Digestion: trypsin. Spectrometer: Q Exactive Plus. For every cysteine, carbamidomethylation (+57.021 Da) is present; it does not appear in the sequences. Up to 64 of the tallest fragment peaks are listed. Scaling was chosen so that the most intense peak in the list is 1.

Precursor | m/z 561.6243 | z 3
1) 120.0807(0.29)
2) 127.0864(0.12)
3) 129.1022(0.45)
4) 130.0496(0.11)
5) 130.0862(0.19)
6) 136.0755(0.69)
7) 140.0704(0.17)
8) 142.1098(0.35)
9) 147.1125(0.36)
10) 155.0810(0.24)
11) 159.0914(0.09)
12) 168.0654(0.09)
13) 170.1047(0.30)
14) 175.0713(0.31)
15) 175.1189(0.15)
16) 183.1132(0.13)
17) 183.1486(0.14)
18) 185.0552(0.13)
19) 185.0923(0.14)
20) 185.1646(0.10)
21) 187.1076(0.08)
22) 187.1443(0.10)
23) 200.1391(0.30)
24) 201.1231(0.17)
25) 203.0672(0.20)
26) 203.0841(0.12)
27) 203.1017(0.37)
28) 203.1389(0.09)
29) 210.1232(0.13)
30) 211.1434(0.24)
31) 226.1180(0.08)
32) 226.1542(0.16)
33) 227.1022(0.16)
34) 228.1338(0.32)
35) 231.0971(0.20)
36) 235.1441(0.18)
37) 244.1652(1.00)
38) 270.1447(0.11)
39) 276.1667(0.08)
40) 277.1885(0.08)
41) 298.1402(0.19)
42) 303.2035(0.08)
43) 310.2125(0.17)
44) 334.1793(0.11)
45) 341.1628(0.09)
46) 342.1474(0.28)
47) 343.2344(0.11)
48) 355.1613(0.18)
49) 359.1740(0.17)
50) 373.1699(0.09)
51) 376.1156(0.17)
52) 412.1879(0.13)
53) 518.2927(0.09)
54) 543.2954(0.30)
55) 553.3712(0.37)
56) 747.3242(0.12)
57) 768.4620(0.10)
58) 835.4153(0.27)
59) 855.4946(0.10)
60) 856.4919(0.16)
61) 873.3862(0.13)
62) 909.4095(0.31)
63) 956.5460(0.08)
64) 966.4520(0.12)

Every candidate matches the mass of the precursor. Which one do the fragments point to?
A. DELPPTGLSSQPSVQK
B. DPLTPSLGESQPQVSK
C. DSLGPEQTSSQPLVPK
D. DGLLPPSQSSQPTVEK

Answer: C

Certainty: high, 99%
Annotated peaks: 147.1125 [y1], 244.1652 [y2], 343.2344 [y3], 553.3712 [y5], 277.1885 [y5^2], 768.4620 [y7], 855.4946 [y8], 956.5460 [y9], 203.0672 [b2], 373.1699 [b4], 129.1022 [y1-H2O], 130.0862 [y1-NH3], 226.1542 [y2-H2O], 185.0552 [b2-H2O], 298.1402 [b3-H2O], 355.1613 [b4-H2O], 175.0713 [a2], 310.2125 [int(PLV)]